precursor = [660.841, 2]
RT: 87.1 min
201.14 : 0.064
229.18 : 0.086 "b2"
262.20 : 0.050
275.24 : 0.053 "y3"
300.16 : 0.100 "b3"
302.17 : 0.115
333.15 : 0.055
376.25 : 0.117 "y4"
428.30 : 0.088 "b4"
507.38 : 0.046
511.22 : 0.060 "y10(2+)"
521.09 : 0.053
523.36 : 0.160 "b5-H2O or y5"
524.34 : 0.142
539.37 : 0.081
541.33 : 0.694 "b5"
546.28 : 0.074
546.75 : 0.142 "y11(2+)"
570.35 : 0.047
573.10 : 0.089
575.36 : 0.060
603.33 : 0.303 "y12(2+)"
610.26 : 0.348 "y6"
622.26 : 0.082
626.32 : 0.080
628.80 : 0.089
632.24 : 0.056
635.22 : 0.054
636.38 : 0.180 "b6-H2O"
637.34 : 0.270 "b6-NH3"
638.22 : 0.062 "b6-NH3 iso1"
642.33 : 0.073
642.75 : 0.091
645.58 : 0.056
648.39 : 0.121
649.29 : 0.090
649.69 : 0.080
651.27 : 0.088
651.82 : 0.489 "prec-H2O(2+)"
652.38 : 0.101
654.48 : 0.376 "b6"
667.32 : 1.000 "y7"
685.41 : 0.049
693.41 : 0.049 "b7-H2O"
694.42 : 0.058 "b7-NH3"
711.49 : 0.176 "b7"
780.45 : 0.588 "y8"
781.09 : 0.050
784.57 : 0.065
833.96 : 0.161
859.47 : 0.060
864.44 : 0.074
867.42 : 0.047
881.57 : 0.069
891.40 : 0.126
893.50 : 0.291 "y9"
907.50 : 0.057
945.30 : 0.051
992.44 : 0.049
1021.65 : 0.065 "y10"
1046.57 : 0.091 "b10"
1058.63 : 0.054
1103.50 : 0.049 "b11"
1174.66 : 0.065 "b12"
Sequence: DLAQLIGSM[+15.9949]TGAK - 99%
Molecular formula: C55H97N15O20S | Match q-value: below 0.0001 | From protein: NAD-dependent epimerase/dehydratase domain-containing protein (AB1Y20_016626, A0AB34ID10) | Residues: 356-368 | Organism: Prymnesium parvum | Stretches of unproven order: S8-M9

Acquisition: The sample was taken from Prymnesium parvum. Experimental condition: strain: 12B1; material: lyophilized cell pellet; extract: tryptic peptides (urea/SDS lysate). Proteins were digested with trypsin. Acquisition: CID on Orbitrap Fusion. Expect fragment mass errors of up to 0.5 m/z.